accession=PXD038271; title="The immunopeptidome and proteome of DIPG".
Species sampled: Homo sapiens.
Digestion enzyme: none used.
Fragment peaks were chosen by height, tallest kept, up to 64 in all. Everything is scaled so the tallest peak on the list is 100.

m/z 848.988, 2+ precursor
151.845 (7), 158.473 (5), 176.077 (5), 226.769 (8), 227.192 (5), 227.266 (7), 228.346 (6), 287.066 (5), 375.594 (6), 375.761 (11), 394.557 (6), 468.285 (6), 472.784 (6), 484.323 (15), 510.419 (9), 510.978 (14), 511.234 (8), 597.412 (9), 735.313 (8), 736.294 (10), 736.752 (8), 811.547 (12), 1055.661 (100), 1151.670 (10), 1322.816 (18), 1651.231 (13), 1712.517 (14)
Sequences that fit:
  EASSPAVPFTIIPRVL | 90%
Mods: none | Formula: C79H129N19O22 | Calculated mass: 1695.9560 Da | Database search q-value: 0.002 | Source protein: Tetratricopeptide repeat protein 7B (TTC7B, Q86TV6) | Position in protein: 828-843
Interpreted peaks:
  484.323 y4
  597.412 y5
  811.547 y7
  1055.661 y9
  1322.816 y12